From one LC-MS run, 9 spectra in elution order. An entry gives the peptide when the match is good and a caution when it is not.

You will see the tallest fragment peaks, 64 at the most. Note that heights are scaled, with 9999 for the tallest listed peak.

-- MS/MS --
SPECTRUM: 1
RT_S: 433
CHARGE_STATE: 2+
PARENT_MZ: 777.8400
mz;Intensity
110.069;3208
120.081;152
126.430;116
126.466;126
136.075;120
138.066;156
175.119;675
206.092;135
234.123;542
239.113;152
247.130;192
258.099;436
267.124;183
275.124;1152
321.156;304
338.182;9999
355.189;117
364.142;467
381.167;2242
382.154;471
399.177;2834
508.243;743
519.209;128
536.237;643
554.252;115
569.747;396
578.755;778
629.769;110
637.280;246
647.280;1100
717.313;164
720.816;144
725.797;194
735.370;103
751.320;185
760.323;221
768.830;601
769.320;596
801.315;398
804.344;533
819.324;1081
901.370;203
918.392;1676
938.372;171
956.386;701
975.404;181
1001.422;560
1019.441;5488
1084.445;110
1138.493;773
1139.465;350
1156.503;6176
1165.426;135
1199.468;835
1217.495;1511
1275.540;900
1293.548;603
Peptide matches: none found

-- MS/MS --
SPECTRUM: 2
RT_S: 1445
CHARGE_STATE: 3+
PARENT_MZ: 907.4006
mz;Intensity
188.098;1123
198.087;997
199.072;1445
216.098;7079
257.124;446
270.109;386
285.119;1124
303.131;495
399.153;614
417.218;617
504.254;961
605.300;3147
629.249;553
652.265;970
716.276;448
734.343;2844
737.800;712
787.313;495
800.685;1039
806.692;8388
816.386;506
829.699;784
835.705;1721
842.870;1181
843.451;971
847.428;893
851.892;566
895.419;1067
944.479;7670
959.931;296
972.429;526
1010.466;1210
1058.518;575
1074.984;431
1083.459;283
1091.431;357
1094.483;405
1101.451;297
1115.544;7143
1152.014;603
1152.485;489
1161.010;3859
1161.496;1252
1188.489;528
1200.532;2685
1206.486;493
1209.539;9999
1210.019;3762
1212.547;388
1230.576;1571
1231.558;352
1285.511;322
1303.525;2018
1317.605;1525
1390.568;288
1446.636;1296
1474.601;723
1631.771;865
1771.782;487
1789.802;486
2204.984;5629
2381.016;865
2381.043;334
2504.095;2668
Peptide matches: no confident match

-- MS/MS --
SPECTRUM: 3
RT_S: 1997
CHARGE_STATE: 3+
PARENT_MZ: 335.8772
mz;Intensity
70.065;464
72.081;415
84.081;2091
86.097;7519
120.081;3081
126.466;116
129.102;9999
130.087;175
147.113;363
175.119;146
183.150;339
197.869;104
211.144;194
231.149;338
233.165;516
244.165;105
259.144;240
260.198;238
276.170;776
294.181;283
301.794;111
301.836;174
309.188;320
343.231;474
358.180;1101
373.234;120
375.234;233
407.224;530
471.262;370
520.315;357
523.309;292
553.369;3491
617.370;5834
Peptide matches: no confident match

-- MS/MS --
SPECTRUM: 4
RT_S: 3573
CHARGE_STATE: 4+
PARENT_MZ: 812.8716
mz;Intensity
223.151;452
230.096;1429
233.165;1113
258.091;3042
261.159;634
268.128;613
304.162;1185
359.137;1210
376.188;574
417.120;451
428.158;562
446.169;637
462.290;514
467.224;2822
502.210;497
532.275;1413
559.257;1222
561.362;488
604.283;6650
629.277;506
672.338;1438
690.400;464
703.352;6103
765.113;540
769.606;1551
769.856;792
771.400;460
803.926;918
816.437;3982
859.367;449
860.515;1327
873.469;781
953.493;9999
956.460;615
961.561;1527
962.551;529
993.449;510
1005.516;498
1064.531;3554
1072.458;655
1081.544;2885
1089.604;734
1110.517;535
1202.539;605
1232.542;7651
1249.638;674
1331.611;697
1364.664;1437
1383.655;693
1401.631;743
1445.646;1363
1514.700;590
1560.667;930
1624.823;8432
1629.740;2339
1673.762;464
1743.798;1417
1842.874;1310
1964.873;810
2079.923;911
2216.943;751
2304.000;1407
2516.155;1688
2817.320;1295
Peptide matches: unassigned

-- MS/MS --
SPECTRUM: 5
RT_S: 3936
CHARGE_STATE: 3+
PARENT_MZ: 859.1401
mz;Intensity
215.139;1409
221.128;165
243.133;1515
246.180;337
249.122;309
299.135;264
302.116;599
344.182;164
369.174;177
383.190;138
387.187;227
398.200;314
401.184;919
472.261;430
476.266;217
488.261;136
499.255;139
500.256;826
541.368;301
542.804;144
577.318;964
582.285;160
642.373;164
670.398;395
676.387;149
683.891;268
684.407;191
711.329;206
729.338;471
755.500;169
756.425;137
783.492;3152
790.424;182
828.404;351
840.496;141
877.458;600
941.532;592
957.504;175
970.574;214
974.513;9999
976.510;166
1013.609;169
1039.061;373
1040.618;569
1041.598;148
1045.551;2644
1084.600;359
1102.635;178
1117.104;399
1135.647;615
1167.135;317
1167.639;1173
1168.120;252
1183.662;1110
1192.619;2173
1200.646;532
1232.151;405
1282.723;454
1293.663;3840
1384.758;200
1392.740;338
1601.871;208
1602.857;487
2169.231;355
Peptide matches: not identified

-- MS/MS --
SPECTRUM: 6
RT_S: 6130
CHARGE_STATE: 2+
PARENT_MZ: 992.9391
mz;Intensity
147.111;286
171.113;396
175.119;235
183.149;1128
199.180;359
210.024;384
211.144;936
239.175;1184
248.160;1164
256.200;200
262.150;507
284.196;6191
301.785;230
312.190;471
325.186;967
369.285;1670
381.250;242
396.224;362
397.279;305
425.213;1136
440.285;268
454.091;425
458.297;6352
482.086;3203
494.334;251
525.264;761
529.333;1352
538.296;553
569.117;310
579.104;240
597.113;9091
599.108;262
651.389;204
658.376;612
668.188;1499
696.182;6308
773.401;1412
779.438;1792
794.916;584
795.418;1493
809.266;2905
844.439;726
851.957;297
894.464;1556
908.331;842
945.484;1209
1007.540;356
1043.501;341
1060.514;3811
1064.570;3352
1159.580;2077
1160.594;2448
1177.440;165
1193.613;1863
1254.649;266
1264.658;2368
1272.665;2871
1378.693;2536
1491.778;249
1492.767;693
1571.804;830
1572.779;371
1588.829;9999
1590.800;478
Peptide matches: no peptide assigned
Part of the spectrum fits: LGLIPLNAEGIDQLLYSR (2+, m/z 993.06): b2 = 171.113; y1 = 175.119; y2 = 262.150; b3 = 284.196; b4 = 397.279; y3 = 425.213; b5 = 494.334; y4 = 538.296; y6 = 779.438; y7 = 894.464; y9 = 1064.570; y10 = 1193.613; y11 = 1264.658; y12 = 1378.693; y13 = 1491.778; y14 = 1588.829

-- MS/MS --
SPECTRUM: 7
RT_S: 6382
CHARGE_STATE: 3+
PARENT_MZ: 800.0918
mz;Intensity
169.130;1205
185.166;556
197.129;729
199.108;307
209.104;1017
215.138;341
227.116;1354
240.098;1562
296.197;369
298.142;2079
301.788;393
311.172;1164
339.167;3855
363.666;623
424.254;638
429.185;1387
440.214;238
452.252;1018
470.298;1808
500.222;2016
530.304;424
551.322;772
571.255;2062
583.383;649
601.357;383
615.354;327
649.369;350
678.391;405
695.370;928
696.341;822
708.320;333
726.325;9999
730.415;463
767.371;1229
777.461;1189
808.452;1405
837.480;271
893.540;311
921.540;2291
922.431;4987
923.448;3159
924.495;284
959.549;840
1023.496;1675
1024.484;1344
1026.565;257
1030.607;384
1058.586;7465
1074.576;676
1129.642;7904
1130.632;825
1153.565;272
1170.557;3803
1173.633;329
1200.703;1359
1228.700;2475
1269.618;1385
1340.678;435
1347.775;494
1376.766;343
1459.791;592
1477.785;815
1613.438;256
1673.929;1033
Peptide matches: no peptide assigned

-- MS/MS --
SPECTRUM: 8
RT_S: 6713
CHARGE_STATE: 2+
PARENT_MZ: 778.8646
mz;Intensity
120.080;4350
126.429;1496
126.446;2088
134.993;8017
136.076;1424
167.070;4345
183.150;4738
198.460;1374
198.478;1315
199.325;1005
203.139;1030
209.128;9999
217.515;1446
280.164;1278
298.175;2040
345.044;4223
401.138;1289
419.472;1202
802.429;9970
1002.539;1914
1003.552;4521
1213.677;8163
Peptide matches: no confident match

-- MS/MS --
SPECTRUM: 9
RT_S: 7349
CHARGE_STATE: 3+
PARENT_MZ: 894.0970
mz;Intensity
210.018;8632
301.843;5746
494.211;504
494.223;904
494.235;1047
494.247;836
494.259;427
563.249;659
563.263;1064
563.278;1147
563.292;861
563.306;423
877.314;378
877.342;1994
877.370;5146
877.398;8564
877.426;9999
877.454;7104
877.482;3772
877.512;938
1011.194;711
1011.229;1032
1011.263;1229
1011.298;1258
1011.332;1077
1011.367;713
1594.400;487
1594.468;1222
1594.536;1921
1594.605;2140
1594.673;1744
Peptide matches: no reliable match

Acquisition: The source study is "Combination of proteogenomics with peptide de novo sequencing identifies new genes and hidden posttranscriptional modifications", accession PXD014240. The sample is from Sordaria macrospora. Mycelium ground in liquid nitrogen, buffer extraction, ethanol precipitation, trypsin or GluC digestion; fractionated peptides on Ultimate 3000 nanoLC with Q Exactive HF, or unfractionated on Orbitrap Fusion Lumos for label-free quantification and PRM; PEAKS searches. Sample details: strain: R19027 (wild type); genotype: wild type; genome: PRJNA391581; material: mycelium; time: 7 days; medium: BMM liquid medium; method: trypsin digestion, pH 8. Digestion enzyme: trypsin.